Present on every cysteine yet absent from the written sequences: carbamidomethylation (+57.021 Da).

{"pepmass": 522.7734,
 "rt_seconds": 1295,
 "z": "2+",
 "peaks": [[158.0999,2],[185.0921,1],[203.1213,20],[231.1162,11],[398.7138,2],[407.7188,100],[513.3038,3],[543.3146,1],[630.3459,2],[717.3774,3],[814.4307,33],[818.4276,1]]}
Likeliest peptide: MVPSSPAVEK (confidence 90%)
Modifications: none; Molecular formula: C45H77N11O15S; Mass error: +0.1 ppm; Intensity explained: 96%; Cleavages seen: 4 of 9; Observed mass: 1043.532 Da
Interpreted peaks: 543.31 y5+, 630.35 y6+ +S, 717.38 y7+ +S, 814.43 y8+ +P, 407.72 y8++, 231.12 b2+ +MV, 398.71 y8-H2O++, 203.12 a2+, 185.09 int PS

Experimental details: Recorded for this sample: run type: standard. Fragmented using HCD. The sample consists of synthetic peptides.